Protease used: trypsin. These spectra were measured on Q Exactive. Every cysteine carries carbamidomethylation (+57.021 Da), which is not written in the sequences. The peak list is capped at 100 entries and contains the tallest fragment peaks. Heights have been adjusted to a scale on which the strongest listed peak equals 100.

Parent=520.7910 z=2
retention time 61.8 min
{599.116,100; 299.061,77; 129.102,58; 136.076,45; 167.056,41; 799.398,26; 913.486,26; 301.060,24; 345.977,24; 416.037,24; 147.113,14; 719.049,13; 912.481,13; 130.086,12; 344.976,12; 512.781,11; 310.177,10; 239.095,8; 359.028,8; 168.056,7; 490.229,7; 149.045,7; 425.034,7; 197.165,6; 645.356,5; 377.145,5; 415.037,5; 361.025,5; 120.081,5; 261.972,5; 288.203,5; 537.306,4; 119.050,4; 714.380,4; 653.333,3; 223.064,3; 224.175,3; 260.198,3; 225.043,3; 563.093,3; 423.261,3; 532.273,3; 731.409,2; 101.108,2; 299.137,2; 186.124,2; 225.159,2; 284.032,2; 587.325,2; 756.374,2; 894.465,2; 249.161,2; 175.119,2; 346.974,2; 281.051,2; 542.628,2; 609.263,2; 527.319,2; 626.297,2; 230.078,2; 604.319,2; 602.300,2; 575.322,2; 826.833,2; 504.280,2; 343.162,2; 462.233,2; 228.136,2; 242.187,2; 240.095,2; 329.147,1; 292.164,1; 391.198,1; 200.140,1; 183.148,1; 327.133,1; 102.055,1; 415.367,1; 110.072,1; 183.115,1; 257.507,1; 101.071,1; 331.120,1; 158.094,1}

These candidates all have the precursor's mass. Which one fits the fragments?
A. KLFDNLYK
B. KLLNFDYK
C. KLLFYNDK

Result: A, KLFDNLYK. The b and y ion matches total 10 for A, 7 for B and 5 for C.

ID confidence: almost certain, 99%
Fragment assignments:
y(1): 147.113
y(2): 310.177
y(3): 423.261
y(4): 537.306
y(6): 799.398
y(7): 912.481
b(2): 242.187
b(4): 504.280
b(6): 731.409
b(7): 894.465
y(1)-H2O: 129.102
y(1)-NH3: 130.086
y(2)-H2O: 292.164
y(6)-H2O++: 391.198
b(2)-H2O: 224.175
b(2)-NH3: 225.159
b(6)-NH3: 714.380
a(1): 101.108
DNL internal: 343.162
FDN internal: 377.145
LFDN internal: 490.229
imm F: 120.081
imm Y: 136.076